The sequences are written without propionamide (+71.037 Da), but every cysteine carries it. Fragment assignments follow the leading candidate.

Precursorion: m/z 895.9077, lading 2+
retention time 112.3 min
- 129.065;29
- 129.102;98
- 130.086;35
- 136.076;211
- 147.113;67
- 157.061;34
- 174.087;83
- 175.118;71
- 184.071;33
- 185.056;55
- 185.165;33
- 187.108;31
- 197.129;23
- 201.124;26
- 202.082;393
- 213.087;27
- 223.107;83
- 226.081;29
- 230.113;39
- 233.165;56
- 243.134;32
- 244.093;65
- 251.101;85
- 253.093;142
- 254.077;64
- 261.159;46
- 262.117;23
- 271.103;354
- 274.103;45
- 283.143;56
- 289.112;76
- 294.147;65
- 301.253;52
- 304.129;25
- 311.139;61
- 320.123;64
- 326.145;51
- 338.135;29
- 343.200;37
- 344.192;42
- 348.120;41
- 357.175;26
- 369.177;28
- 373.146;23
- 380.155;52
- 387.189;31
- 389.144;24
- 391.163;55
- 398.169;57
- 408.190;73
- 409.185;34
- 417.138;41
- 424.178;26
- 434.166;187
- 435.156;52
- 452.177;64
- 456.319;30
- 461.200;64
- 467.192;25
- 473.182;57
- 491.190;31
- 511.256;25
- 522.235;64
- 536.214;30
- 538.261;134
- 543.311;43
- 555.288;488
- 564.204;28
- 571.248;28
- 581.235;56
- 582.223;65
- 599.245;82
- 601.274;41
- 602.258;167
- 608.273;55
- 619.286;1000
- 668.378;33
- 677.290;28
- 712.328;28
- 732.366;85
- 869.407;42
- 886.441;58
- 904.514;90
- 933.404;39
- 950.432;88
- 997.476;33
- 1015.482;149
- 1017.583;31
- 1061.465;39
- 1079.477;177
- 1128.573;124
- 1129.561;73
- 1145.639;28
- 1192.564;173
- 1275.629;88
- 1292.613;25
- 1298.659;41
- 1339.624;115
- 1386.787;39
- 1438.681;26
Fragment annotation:
* 147.11 = y1
* 294.15 = y2
* 408.19 = y3
* 522.24 = y4
* 619.29 = y5
* 732.37 = y6
* 950.43 = y7
* 1079.48 = y8
* 1192.56 = y9
* 1339.62 = y10
* 202.08 = b2
* 289.11 = b3
* 452.18 = b4
* 599.25 = b5
* 712.33 = b6
* 129.10 = y1-H2O
* 130.09 = y1-NH3
* 344.19 = y3-CH4SO
* 391.16 = y3-NH3
* 555.29 = y5-CH4SO
* 602.26 = y5-NH3
* 886.44 = y7-CH4SO
* 933.40 = y7-NH3
* 1015.48 = y8-CH4SO
* 1061.47 = y8-H2O
* 1128.57 = y9-CH4SO
* 1275.63 = y10-CH4SO
* 184.07 = b2-H2O
* 185.06 = b2-NH3
* 271.10 = b3-H2O
* 434.17 = b4-H2O
* 435.16 = b4-NH3
* 581.24 = b5-H2O
* 582.22 = b5-NH3
* 174.09 = a2
* 571.25 = a5
* 223.11 = int(SY-CO)
* 233.17 = int(FI-CO)
* 243.13 = int(IE)
* 251.10 = int(SY)
* 261.16 = int(FI)
* 283.14 = int(YF-CO)
* 311.14 = int(YF)
* 320.12 = int(EW(diox)-CO)
* 326.15 = int(PNN)
* 338.14 = int(SSY)
* 348.12 = int(EW(diox))
* 398.17 = int(SYF)
* 461.20 = int(IEW(diox))
* 473.18 = int(PNNM(ox))
* 511.26 = int(SYFI)
* 608.27 = int(FIEW(diox))
* 136.08 = Y immonium
Potential peptides:
1) NSSYFIEW(diox)IPNNM(ox)K (confidence 0.90)
Monoisotopic mass: 1789.7981 Da | Mass error: +1.5 ppm | Matched intensity: 75% | Backbone bonds with an ion: 12 of 13

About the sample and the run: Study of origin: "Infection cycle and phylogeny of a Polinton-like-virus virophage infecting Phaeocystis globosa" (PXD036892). Sample conditions: method: Q Exactive HF. Cleaved with trypsin. For these spectra the fragmentation method was HCD.